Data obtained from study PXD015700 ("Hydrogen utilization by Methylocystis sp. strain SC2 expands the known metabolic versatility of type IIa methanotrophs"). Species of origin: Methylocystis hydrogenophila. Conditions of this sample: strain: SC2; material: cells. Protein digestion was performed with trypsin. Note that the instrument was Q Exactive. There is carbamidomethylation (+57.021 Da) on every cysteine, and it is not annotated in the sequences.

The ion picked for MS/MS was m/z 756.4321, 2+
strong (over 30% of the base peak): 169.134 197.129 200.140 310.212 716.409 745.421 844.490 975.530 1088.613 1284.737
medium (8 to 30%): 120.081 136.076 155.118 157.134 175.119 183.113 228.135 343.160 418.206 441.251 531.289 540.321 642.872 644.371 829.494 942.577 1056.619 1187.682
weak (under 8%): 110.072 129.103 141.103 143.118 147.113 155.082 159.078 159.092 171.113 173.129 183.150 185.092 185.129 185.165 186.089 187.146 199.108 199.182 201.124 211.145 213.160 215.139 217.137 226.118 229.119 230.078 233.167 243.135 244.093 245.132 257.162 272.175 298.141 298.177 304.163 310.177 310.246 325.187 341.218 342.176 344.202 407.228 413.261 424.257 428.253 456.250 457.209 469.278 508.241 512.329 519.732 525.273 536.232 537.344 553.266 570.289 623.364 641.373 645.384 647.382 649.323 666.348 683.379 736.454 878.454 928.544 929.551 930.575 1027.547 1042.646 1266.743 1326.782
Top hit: NIPVIMVTILNER
Est. probability: 99%
Close rivals: none in contention
Modified residues: none | Elemental formula: C67H118N18O19S | Monoisotopic mass: 1510.8541 Da | Precursor error: -3.0 ppm | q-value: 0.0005 | Precursor neutral mass: 1510.850 Da
Identified fragments: y1 +R = 175.119; y2 +E = 304.163; y3 +N = 418.206; y4 +L = 531.289; y5 +I = 644.371; y6 +T = 745.421; y7 +V = 844.490; y8 +M = 975.530; y9 +I = 1088.613; y10 +V = 1187.682; y11 +P = 1284.737; y11(2+) = 642.872; b2 +NI = 228.135; b3 +P = 325.187; b4 +V = 424.257; b5 +I = 537.344; b4-NH3 = 407.228; a2 = 200.140; int PV-CO = 169.134; int VT-CO = 173.129; int VT-H2O = 183.113; int IP-CO = 183.150; int VI-CO = 185.165; int TI-CO = 187.146; int PV = 197.129; int VT = 201.124; int IP = 211.145; int VI = 213.160; int TI = 215.139; int IM-CO = 217.137; int NE = 244.093; int IM = 245.132; int IPV = 310.212; int ILN = 341.218; int VIM = 344.202; int PVIM = 441.251; int PVIMV = 540.321; int PVIMVT = 641.373